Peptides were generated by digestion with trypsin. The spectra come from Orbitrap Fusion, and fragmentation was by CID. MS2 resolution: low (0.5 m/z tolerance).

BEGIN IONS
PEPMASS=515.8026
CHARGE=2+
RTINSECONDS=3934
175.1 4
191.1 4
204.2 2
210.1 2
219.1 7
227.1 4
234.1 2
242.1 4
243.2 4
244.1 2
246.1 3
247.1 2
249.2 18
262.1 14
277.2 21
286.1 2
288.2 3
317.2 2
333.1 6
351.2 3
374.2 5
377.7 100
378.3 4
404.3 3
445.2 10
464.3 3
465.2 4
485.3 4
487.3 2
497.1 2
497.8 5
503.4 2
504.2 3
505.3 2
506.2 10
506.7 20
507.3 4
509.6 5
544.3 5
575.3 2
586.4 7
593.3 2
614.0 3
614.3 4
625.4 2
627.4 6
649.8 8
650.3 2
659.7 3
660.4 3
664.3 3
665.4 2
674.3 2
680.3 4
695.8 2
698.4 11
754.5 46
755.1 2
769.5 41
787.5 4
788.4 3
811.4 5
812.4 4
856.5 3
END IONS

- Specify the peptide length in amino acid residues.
  It has 9 residues.

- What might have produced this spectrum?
  YLPLVAQAR (99%)

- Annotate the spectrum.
  175.1 y1, 246.1 y2, 249.2 a2, 277.2 b2, 377.7 y7^2, 445.2 y4, 487.3 b4, 506.7 prec-H2O^2, 544.3 y5, 586.4 b5, 754.5 y7, 856.5 b8

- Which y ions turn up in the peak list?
  y1, y2, y4, y5 and y7.

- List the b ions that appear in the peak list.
  b2, b4, b5 and b8.